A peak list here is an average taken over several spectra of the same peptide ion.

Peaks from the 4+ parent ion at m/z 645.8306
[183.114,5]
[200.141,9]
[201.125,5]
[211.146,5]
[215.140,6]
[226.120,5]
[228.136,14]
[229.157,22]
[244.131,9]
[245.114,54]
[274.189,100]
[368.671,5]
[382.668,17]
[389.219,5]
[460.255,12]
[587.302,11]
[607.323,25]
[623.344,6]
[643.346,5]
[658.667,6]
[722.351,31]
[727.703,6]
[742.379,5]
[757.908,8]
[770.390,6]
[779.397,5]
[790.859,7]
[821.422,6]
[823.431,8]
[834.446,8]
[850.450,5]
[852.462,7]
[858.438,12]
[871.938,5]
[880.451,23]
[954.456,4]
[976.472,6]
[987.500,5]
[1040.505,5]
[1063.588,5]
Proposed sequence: GAVQGIAELITRPGLMNVDFADVR plus a potassium ion in place of a proton (+37.956 Da), site not determined (strong)
Protein: Cell division protein FtsZ (ftsZ, P0A9A6)
Protein positions: 191-214
Peaks accounted for: 200.14 = a3 | 215.14 = int(IT) | 228.14 = b3 | 274.19 = y2 | 389.22 = y3 | 460.26 = y4 | 607.32 = y5 | 722.35 = y6 | 742.38 = y20+++ | 757.91 = b15++ | 821.42 = y7 | 823.43 = b16++ | 852.46 = y15++ | 871.94 = b17-NH3++ | 880.45 = b17++ | 987.50 = b19++

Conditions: The sample under study is from Escherichia coli. Fragmentation was done with HCD.